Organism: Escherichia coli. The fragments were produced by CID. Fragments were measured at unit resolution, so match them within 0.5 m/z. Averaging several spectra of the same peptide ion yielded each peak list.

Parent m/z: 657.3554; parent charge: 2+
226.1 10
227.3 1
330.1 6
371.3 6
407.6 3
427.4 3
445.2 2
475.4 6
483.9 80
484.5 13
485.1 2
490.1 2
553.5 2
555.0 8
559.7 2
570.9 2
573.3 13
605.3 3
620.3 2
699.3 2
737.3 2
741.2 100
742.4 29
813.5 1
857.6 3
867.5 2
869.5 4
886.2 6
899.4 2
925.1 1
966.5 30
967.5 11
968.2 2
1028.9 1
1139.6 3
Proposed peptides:
1. FSLPQPPVC[Carbamidomethyl]LR (0.90)
Modifications: carbamidomethylation on C9
Chemical formula: C60H96N16O15S
Calculated mass: 1312.6962 Da
Protein's organism: Escherichia coli
Stretches of unproven order: F1-L3, P6-L10
Ion assignments:
226.1 10 none
227.3 1 none
330.1 6 b3-H2O
371.3 6 y6^2+
407.6 3 none
427.4 3 b4-H2O
445.2 2 b4
475.4 6 none
483.9 80 y8^2+
484.5 13 none
485.1 2 none
490.1 2 none
553.5 2 none
555.0 8 none
559.7 2 none
570.9 2 none
573.3 13 b5
605.3 3 none
620.3 2 none
699.3 2 none
737.3 2 none
741.2 100 y6
742.4 29 none
813.5 1 none
857.6 3 none
867.5 2 none
869.5 4 y7
886.2 6 none
899.4 2 none
925.1 1 none
966.5 30 y8
967.5 11 y8 M+1
968.2 2 none
1028.9 1 none
1139.6 3 b10